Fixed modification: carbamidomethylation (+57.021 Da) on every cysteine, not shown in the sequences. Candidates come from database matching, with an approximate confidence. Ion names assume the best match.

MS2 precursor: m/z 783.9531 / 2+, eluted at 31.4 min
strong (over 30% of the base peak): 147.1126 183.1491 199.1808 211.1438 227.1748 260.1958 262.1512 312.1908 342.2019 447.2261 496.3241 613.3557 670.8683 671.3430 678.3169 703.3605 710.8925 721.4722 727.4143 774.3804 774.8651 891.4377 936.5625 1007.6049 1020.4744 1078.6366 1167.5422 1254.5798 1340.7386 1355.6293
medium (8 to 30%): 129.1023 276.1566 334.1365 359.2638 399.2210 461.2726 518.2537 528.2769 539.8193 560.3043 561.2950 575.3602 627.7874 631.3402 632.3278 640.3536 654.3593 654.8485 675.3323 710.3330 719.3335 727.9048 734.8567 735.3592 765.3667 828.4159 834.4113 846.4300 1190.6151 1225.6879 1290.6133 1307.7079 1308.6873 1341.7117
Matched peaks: 129.10 [y_1-H2O] | 147.11 [y_1] | 199.18 [a_2] | 227.17 [b_2] | 260.20 [y_2] | 334.14 [internal DFA] | 342.20 [b_3] | 359.26 [y_3] | 447.23 [internal LDFA] | 496.32 [y_4] | 539.82 [y_10++] | 560.30 [b_5] | 613.36 [y_11++] | 631.34 [b_6] | 654.36 [b_12++] | 670.87 [y_12++] | 710.89 [b_13++] | 721.47 [y_6] | 727.41 [y_13++] | 828.42 [b_8-H2O] | 846.43 [b_8] | 936.56 [y_8] | 1007.60 [y_9] | 1078.64 [y_10] | 1190.62 [b_11-H2O] | 1225.69 [y_11] | 1307.71 [b_12] | 1340.74 [y_12]
Candidate: LLDFAASQPKHVLK - 99%
Modified residues: none; Theoretical neutral mass: 1565.8930 Da; Backbone bonds with an ion: 11 of 13; Order not shown by the fragments: S7-Q8, P9-K10

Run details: Sample details: run type: standard. Tandem mass spectra were obtained by HCD. The sample consists of synthetic peptides.